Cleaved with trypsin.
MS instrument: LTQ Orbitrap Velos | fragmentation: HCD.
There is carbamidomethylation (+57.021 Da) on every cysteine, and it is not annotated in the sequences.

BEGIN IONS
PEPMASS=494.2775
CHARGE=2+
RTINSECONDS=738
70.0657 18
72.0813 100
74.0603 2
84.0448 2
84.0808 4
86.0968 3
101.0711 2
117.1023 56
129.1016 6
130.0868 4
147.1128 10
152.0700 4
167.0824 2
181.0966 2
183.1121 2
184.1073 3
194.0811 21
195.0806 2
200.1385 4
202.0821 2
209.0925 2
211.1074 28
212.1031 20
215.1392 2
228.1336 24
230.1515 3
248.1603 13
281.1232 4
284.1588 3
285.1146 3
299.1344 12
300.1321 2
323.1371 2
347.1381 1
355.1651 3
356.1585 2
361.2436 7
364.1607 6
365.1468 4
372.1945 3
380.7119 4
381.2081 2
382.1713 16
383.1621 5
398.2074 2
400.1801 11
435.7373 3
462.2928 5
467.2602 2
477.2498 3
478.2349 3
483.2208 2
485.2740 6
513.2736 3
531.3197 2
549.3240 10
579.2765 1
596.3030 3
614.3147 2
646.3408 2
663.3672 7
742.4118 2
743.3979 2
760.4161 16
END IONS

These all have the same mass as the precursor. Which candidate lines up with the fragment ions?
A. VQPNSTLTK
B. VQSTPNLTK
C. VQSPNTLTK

Which one? A, VQPNSTLTK. How many b and y ions does each candidate match? 9 for A, 7 for B and 7 for C.

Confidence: very strong, 99%
Fragment ions: 70.0657 [immonium P] | 72.0813 [immonium V] | 74.0603 [immonium T] | 84.0448 [immonium Q-17] | 84.0808 [immonium K-17] | 86.0968 [immonium L/I] | 101.0711 [immonium Q] | 129.1016 [y1-18] | 130.0868 [y1-17] | 147.1128 [y1] | 184.1073 [int PN-28] | 200.1385 [a2] | 202.0821 [int NS] | 211.1074 [b2-17] | 212.1031 [int PN] | 215.1392 [int TL] | 228.1336 [b2] | 230.1515 [y2-18] | 248.1603 [y2] | 281.1232 [int PNS-18] | 299.1344 [int PNS] | 361.2436 [y3] | 380.7119 [y7(2+)] | 400.1801 [int PNST] | 435.7373 [y8-18(2+)] | 462.2928 [y4] | 485.2740 [precursor-18(2+)] | 531.3197 [y5-18] | 549.3240 [y5] | 614.3147 [int PNSTLT] | 646.3408 [y6-17] | 663.3672 [y6] | 742.4118 [y7-18] | 743.3979 [y7-17] | 760.4161 [y7]